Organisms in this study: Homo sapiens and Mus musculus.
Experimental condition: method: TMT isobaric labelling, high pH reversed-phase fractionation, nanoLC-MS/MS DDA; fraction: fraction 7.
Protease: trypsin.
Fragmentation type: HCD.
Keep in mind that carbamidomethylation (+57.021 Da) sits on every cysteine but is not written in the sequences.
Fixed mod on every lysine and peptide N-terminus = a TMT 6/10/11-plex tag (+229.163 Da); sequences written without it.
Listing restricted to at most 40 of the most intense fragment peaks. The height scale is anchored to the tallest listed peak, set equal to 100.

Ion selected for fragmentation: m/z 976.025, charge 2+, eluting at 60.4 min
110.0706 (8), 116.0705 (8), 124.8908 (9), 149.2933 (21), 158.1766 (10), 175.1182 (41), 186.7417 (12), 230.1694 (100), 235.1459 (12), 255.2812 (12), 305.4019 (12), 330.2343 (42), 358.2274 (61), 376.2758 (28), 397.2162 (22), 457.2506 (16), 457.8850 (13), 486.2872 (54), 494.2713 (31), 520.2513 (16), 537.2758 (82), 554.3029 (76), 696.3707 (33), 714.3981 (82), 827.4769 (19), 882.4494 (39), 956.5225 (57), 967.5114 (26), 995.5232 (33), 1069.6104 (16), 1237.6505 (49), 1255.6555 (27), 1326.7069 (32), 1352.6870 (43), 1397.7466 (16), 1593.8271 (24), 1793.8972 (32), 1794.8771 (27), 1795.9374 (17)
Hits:
- QQLDLEIGEAAPPGQR (near certain)
PTMs: only the fixed ones; Monoisotopic mass: 1950.0373 Da; Explained intensity: 77%; Bond coverage: 12 of 15; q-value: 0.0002; Neutral mass: 1950.035 Da; Order taken from the database: G8-E9, P13-Q15
Matched peaks: 175.1182 y1, 457.2506 y4, 554.3029 y5, 696.3707 y7, 882.4494 y9, 995.5232 y10, 1237.6505 y12, 1352.6870 y13, 1593.8271 y15, 358.2274 b1, 486.2872 b2, 714.3981 b4, 827.4769 b5, 956.5225 b6, 1069.6104 b7, 1255.6555 b9, 1326.7069 b10, 1397.7466 b11, 537.2758 y5-17, 330.2343 a1, 967.5114 parent-17^2, 230.1694 whole tag